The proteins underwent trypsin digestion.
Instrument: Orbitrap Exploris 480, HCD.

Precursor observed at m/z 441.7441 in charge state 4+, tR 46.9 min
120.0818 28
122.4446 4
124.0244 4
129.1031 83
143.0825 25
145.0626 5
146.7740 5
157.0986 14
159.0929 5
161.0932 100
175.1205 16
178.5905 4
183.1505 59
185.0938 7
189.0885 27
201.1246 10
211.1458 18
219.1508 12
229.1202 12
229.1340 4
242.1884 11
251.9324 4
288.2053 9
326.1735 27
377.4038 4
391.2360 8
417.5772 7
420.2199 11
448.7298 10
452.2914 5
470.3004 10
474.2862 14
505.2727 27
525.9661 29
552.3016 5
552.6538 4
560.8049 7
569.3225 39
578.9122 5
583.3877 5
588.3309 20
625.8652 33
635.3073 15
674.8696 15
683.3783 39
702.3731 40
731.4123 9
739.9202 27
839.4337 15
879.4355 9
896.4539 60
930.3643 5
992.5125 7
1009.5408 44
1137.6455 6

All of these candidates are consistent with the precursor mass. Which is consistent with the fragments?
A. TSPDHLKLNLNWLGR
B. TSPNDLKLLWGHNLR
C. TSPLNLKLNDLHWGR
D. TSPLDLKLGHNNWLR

D fits best. b and y ions with a match: 4 for A, 5 for B, 5 for C and 19 for D.

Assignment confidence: 99%
Peak identities: 157.0986 -> SP-CO internal; 159.0929 -> immonium W; 161.0932 -> a2+; 175.1205 -> y1+; 183.1505 -> PL-CO internal; 185.0938 -> SP internal; 189.0885 -> b2+; 201.1246 -> LD-CO internal; 211.1458 -> PL internal; 229.1202 -> LD internal; 229.1340 -> y3-NH3++; 242.1884 -> LK internal; 288.2053 -> y2+; 326.1735 -> PLD internal; 417.5772 -> y10+++; 420.2199 -> y6++; 448.7298 -> y7++; 470.3004 -> LDLK internal; 474.2862 -> y3+; 505.2727 -> y8++; 525.9661 -> y13+++; 560.8049 -> y9-NH3++; 569.3225 -> y9++; 588.3309 -> y4+; 625.8652 -> y10++; 674.8696 -> y11-NH3++; 683.3783 -> y11++; 702.3731 -> y5+; 731.4123 -> y12-NH3++; 739.9202 -> y12++; 839.4337 -> y6+; 879.4355 -> y7-NH3+; 896.4539 -> y7+; 992.5125 -> y8-NH3+; 1009.5408 -> y8+; 1137.6455 -> y9+